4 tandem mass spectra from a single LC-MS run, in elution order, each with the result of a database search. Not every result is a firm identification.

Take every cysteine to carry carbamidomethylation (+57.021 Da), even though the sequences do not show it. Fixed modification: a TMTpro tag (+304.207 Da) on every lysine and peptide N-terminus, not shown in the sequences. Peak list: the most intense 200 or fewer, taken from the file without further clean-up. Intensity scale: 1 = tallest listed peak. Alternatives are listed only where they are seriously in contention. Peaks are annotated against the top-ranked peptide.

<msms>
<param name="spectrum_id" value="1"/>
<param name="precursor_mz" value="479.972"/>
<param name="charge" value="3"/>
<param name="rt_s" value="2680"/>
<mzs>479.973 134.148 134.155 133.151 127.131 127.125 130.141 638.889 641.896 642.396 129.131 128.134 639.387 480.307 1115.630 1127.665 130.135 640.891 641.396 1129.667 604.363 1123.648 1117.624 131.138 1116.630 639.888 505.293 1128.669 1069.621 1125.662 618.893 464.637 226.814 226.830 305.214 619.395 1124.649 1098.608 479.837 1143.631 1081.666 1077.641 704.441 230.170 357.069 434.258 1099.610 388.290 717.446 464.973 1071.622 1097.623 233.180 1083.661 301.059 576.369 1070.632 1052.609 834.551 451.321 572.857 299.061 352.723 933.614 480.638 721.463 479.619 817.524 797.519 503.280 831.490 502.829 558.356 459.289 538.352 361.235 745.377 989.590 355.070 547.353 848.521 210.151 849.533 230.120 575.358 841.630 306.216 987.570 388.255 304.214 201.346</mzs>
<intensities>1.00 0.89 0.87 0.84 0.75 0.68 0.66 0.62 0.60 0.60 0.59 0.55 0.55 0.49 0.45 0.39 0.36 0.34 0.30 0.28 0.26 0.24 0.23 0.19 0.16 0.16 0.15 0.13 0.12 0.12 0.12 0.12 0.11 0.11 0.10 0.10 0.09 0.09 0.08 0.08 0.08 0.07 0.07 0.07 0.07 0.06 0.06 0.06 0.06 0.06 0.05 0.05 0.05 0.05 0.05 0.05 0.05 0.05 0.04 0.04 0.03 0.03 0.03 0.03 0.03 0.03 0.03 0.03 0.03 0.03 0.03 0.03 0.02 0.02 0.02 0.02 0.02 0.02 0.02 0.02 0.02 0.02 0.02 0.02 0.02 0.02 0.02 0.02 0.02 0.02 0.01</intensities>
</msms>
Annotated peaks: 304.214 y2^2+ +KR, 721.463 y3 +N, 361.235 y3^2+, 834.551 y4 +I, 933.614 y5 +V, 502.829 y6^2+ +A, 434.258 b1 +T[Formyl], 505.293 b2 +A, 604.363 b3 +V, 717.446 b4 +I, 831.490 b5 +N, 704.441 y3-17, 352.723 y3-17^2+, 817.524 y4-17, 576.369 a3, 479.973 precursor^3+, 305.214 intact tag, 127.125 tag reporter, 127.131 tag reporter, 128.134 tag reporter, 129.131 tag reporter, 130.135 tag reporter, 130.141 tag reporter, 131.138 tag reporter, 133.151 tag reporter, 134.148 tag reporter, 134.155 tag reporter, 306.216 intact tag iso1, 480.307 precursor^3+ iso1, 480.638 precursor^3+ iso2
Best hit: T[Formyl]AVINKR (confidence 0.40); or something else (confidence 0.60)

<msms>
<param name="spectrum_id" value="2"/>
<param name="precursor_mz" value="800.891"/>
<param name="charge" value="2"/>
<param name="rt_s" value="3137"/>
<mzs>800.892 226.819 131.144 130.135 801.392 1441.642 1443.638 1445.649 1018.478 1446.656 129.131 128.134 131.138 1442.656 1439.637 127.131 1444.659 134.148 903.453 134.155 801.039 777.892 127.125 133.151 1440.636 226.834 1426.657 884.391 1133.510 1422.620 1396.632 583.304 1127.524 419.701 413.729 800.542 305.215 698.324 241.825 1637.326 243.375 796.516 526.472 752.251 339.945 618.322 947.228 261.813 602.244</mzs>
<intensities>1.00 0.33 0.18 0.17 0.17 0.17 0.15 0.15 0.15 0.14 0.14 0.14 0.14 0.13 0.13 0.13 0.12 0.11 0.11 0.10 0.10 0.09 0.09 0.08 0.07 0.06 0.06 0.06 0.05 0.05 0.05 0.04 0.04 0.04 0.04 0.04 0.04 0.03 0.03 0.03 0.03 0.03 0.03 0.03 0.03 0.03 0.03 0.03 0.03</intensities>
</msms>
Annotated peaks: 618.322 y6, 903.453 y9 +S[Formyl]AV, 1018.478 y10 +D, 1133.510 y11 +D, 583.304 b2 +YD, 698.324 b3 +D, 884.391 b5 +S[Formyl]A, 1127.524 b8 +VSG, 1426.657 b11 +IAD, 800.892 precursor^2+, 305.215 intact tag, 127.125 tag reporter, 127.131 tag reporter, 128.134 tag reporter, 129.131 tag reporter, 130.135 tag reporter, 131.138 tag reporter, 131.144 tag reporter, 133.151 tag reporter, 134.148 tag reporter, 134.155 tag reporter, 801.392 precursor^2+ iso1
Best hit: YDDS[Formyl]AVSGIADR (confidence 0.90)

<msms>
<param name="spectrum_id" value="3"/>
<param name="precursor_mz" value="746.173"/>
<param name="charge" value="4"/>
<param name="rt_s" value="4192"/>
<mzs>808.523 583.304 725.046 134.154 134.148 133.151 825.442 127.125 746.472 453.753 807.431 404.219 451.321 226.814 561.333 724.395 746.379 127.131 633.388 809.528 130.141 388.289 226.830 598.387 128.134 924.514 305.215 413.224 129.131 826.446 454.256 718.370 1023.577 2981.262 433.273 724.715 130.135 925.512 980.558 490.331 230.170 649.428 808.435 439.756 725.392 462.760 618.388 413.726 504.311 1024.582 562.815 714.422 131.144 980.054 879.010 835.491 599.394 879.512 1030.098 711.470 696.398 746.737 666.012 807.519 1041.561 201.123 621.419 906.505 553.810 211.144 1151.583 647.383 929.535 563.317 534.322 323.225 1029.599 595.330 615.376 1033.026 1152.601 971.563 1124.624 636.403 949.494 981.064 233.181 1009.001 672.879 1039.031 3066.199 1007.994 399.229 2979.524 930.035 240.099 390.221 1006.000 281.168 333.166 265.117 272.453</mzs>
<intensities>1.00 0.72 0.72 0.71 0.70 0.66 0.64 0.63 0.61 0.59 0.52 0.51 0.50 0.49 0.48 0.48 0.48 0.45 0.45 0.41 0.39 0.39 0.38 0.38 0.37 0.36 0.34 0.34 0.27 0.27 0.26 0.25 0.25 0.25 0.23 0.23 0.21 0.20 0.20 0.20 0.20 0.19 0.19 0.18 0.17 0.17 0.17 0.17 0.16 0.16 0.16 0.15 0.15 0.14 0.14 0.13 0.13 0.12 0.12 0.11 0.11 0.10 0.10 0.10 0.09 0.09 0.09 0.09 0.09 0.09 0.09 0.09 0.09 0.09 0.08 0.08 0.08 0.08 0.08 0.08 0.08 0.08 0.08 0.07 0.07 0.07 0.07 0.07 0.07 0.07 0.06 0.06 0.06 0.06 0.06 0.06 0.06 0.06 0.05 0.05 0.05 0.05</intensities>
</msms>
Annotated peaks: 451.321 y1 +K, 598.387 y2 +F, 711.470 y3 +L, 808.523 y4 +P, 649.428 y6^2+ +GK, 835.491 y9^2+ +S[Formyl]EQ, 879.010 y10^2+ +S, 929.535 y11^2+ +T, 980.054 y12^2+ +T, 1029.599 y13^2+ +V, 433.273 b1 +Q, 504.311 b2 +A, 561.333 b3 +G, 724.395 b4 +Y, 825.442 b5 +T, 924.514 b6 +V, 1023.577 b7 +V, 1124.624 b8 +T, 807.431 b5-18, 906.505 b6-18, 696.398 a4, 618.388 internal QGK, 305.215 intact tag, 127.125 tag reporter, 127.131 tag reporter, 128.134 tag reporter, 129.131 tag reporter, 130.135 tag reporter, 130.141 tag reporter, 131.144 tag reporter, 133.151 tag reporter, 134.148 tag reporter, 134.154 tag reporter, 599.394 y2 iso1, 725.392 b4 iso1, 808.435 b5-18 iso1, 809.528 y4 iso1, 826.446 b5 iso1, 879.512 y10^2+ iso1, 925.512 b6 iso1, 930.035 y11^2+ iso1, 980.558 y12^2+ iso1, 981.064 y12^2+ iso2, 1024.582 b7 iso1, 1030.098 y13^2+ iso1
Best hit: QAGYTVVTTSS[Formyl]EQGKPLFK (confidence 0.80); or something else (confidence 0.20)

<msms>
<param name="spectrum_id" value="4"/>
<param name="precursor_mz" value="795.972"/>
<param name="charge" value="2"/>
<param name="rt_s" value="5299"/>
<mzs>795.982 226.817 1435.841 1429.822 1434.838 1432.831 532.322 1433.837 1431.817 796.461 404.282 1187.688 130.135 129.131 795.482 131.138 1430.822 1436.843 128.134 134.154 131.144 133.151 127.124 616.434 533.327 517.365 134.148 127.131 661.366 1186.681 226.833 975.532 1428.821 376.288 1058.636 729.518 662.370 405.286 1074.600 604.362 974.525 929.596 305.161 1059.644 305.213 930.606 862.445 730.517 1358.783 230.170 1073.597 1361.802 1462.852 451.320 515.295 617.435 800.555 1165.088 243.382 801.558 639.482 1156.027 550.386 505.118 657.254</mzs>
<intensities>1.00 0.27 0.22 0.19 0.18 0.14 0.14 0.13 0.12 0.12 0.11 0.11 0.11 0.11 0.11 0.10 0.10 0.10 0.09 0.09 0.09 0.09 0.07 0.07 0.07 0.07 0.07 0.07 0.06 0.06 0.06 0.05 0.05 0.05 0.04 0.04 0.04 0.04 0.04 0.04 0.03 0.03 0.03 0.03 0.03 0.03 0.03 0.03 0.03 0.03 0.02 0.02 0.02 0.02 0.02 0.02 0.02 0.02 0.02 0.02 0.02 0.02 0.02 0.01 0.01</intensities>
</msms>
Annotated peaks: 532.322 y4, 661.366 y5 +E, 974.525 y8 +LAE, 1073.597 y9 +V, 1186.681 y10 +L, 404.282 b1 +V, 517.365 b2 +L, 616.434 b3 +V, 729.518 b4 +L, 800.555 b5 +A, 929.596 b6 +E, 1058.636 b7 +E, 305.161 y2-17, 515.295 y4-17, 376.288 a1, 795.482 precursor^2+, 305.213 intact tag, 127.124 tag reporter, 127.131 tag reporter, 128.134 tag reporter, 129.131 tag reporter, 130.135 tag reporter, 131.138 tag reporter, 131.144 tag reporter, 133.151 tag reporter, 134.148 tag reporter, 134.154 tag reporter, 405.286 b1 iso1, 533.327 y4 iso1, 617.435 b3 iso1, 662.370 y5 iso1, 730.517 b4 iso1, 795.982 precursor^2+ iso1, 801.558 b5 iso1, 930.606 b6 iso1, 975.532 y8 iso1, 1059.644 b7 iso1, 1074.600 y9 iso1, 1187.688 y10 iso1
Best hit: VLVLAEEPIFR at M+1 (confidence 0.90)

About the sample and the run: Peptides were generated by digestion with trypsin. Analysis was carried out on Orbitrap Fusion Lumos.